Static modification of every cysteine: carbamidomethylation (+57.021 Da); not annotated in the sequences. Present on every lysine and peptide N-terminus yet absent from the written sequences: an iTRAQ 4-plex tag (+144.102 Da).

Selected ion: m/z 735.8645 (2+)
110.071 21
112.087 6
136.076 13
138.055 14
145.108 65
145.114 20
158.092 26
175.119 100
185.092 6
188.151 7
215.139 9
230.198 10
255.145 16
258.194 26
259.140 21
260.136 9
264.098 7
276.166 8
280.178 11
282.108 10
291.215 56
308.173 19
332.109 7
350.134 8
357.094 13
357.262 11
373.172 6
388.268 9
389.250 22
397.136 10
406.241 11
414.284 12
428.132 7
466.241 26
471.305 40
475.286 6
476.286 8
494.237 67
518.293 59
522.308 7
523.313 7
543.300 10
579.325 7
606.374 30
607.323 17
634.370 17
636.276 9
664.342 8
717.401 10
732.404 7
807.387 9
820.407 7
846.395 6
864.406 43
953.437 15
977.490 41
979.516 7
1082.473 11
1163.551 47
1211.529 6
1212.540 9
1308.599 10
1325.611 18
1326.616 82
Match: YGEIGSSDEITR
Confidence: confident
Modifications: only the fixed ones
Error: +1.7 ppm
Cleavages seen: 8 of 11
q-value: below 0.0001
Residues whose order the peaks leave open: G2-E3, S6-D8
What each peak is: imm(R-NH3) 112.087, imm(Y) 136.076, tag ion 145.108, y(1)-NH3 158.092, y(1) 175.119, internal IT 215.139, y(2)-NH3 259.140, y(2) 276.166, a(1) 280.178, b(1) 308.173, internal SDE 332.109, y(3) 389.250, a(3) 466.241, b(3) 494.237, y(4) 518.293, a(4) 579.325, b(4) 607.323, b(5) 664.342, y(7) 807.387, y(8)-H2O 846.395, y(8) 864.406, b(8) 953.437, y(9) 977.490, b(9) 1082.473, y(11) 1163.551

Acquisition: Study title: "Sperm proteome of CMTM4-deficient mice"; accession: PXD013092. The sample is from Mus musculus. Recorded for this sample: material: sperm; itraq mix: Cmtm4 knockout and wild type. Enzymatic digestion was performed using trypsin. MS instrument: Q Exactive.